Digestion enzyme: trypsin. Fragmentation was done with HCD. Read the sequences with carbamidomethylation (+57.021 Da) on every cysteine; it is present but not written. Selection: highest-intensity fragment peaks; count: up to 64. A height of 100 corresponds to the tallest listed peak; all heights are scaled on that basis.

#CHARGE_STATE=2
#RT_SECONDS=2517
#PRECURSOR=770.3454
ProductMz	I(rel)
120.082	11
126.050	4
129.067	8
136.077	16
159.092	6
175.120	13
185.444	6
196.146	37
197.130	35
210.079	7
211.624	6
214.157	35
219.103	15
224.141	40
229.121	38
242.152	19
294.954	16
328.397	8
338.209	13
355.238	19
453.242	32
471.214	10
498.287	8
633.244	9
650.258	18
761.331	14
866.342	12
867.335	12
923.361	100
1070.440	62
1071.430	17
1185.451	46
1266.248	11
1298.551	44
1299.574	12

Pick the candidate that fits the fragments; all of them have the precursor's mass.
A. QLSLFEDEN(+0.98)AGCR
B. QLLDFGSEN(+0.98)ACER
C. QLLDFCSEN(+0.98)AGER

Answer: B

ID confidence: 99%
Explained peaks:
175.120	y1
650.258	y5
866.342	y7
923.361	y8
1070.440	y9
1185.451	y10
1298.551	y11
242.152	b2
355.238	b3
633.244	y5-NH3
224.141	b2-H2O
338.209	b3-NH3
453.242	b4-NH3
214.157	a2
229.121	internal-LD
120.082	immonium F